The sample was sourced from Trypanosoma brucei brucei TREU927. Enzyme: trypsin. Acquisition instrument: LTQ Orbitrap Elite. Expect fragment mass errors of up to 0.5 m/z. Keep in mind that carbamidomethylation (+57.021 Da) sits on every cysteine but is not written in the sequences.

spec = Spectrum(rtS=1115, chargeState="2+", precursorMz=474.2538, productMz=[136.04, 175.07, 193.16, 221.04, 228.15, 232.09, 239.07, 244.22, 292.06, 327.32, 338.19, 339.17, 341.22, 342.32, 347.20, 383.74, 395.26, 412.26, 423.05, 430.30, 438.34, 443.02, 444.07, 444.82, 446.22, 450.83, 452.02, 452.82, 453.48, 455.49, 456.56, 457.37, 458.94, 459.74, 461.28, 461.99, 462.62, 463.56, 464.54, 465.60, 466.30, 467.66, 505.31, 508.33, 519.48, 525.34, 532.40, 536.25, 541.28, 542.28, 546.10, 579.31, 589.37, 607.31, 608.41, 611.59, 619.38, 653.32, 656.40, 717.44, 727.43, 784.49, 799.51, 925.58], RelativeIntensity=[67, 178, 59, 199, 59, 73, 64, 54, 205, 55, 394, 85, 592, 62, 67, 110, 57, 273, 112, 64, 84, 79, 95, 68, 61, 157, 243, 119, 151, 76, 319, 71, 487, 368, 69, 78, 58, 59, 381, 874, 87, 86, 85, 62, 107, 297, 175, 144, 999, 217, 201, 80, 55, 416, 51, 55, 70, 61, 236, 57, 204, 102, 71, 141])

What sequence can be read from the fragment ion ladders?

The precursor m/z of 474.2538 at charge 2+ translates to a neutral mass of 946.493 Da.

Take water plus a proton (19.018) as the start and read the y series from the C-terminus:
y2 244.22: +225.20 = a gap that fits K/Q + P (order open)
y3 341.22: +97.00 = P
y4 412.26: +71.04 = A
y5 525.34: +113.08 = L/I
y6 656.40: +131.06 = M
y7 727.43: +71.03 = A
y8 784.49: +57.06 = G
Gap between the last y ion and the whole peptide (MH+): 163.01 = Y

We read the b series from the N-terminus, starting from a proton (1.007):
b2 221.04: +220.03 = a gap that fits G + Y (order open)
b3 292.06: +71.02 = A
b4 423.05: +130.99 = M
b5 536.25: +113.20 = L/I
b6 607.31: +71.06 = A
MH+ - H2O - last b ion: 322.18 = residues not identified by this step

So far the sequence reads YGAMLAP[225.20 Da], with masses in place of the unread parts. L stands for leucine or isoleucine, which have the same mass.

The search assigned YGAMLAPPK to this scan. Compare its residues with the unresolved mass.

PK accounts for the 225.20 gap (calc. 225.148).
Whole peptide: calculated 946.495 Da, measured 946.493.

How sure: near certain, 99%
Peak annotations:
a2 193.16
b2 221.04
y2 244.22
b3 292.06
y3 341.22
y4 412.26
b4 423.05
precursor-18(2+) 465.60
y5 525.34
b5 536.25
a6 579.31
b6-18 589.37
b6 607.31
b6 iso1 608.41
y6 656.40
y7 727.43
y8 784.49